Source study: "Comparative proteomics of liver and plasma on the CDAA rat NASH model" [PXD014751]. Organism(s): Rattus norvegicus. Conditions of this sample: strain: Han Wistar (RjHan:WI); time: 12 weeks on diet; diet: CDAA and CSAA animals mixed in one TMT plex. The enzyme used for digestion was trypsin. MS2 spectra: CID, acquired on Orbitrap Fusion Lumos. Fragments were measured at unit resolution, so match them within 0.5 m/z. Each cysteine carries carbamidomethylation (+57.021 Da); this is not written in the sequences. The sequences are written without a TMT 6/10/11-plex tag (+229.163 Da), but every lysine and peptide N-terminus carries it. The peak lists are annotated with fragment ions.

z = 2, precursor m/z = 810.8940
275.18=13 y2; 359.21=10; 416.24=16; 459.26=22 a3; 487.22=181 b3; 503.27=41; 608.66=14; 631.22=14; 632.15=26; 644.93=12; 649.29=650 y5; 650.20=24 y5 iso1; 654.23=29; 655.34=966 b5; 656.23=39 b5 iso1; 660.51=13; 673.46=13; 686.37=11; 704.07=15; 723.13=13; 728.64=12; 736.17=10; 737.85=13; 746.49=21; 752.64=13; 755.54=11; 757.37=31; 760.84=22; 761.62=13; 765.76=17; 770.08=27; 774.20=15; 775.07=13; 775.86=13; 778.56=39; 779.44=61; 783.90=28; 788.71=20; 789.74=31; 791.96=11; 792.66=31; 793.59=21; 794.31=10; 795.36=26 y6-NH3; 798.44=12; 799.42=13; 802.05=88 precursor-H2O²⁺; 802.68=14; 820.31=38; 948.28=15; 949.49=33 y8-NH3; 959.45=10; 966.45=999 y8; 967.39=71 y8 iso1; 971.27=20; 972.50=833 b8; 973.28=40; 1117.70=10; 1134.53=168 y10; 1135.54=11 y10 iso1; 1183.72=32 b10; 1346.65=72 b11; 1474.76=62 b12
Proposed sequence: EGAPAPGYPNYQQ
Conf.: 99%
Other contenders: none in contention
Modified residues: only the fixed ones; Calculated mass: 1619.7783 Da; Bonds covered: 6 of 12; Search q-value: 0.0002; Source protein: Translocase of inner mitochondrial membrane 17b (Timm17b, A0A8J8XD91); Organism: Rattus norvegicus; Neutral mass: 1619.773 Da; Cleavage: one end was not made by the enzyme; Order not fixed by the main ion series: E1-A3, P4-A5, P6-Y8, P9-N10